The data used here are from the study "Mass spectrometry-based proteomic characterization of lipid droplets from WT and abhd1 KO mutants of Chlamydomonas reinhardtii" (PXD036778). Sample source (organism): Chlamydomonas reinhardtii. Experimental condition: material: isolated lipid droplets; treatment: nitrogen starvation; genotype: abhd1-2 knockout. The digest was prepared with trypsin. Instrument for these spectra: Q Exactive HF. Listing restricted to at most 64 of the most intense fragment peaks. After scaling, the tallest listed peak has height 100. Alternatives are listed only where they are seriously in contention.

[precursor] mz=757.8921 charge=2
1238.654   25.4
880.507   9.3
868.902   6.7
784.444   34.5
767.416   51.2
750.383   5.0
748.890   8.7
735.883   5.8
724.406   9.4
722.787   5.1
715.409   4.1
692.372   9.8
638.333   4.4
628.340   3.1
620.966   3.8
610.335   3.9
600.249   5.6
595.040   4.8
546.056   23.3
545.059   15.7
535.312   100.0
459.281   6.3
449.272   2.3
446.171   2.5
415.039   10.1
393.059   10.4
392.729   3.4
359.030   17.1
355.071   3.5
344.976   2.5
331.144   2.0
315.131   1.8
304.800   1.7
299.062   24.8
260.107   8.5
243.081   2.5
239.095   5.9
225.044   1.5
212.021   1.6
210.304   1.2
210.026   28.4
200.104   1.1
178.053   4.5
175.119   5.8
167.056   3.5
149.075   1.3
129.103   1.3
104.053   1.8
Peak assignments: 175.12 -> y1 | 459.28 -> y3 | 784.44 -> y6 | 392.73 -> y6 2+ | 449.27 -> y7 2+ | 535.31 -> y9 2+ | 628.34 -> y11 2+ | 692.37 -> y12 2+ | 260.11 -> b2 | 331.14 -> b3 | 446.17 -> b4 | 767.42 -> y6-NH3 | 880.51 -> y7-NH3 | 1238.65 -> y11-NH3 | 243.08 -> b2-NH3 | 600.25 -> b6-H2O | 748.89 -> precursor-H2O 2+ | 200.10 -> int(QA) | 315.13 -> int(QAD) | 610.34 -> int(PVEQR) | 104.05 -> imm. M
Assignment: MQADATLPVEQRR
Assignment confidence: secure, 99%
Modifications: none; Molecular formula: C62H107N21O21S; Monoisotopic mass: 1513.7671 Da; Explained intensity: 58%; Cleavages seen: 8 of 12; Observed mass: 1513.770 Da; Residues whose order the peaks leave open: A5-T6, P8-E10, Q11-R12